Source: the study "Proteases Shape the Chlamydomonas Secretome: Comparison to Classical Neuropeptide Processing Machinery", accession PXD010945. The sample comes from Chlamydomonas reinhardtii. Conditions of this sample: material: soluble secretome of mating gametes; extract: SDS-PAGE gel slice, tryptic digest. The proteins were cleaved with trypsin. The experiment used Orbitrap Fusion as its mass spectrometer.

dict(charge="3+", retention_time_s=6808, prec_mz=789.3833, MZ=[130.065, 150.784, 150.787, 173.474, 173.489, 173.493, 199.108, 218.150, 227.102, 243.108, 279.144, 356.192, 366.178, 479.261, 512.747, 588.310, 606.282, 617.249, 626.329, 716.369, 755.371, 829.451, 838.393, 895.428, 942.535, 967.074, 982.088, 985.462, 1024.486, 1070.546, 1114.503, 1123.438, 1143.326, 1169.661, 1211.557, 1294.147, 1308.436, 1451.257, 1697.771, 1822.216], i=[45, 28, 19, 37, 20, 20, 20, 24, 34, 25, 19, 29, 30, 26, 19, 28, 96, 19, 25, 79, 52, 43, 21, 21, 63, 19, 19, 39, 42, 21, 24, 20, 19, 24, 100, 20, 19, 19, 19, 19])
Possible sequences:
1. VHEIFEWTLPEFNDEYVAK	99%
Mods: none | Share of listed intensity explained: 39% | Cleavages seen: 9 of 18 | Organism: Chlamydomonas reinhardtii | Precursor neutral mass: 2365.128 Da | Stretches of unproven order: V1-E3, W7-L9, N13-V17, A18-K19
Matched peaks:
- y10, 1211.557
- y10^2, 606.282
- b6, 755.371
- b8-H2O, 1024.486
- y8, 985.462
- b3, 366.178
- b4, 479.261
- b5, 626.329
- y9, 1114.503
- y2, 218.150
- y7, 838.393
- b8-H2O^2, 512.747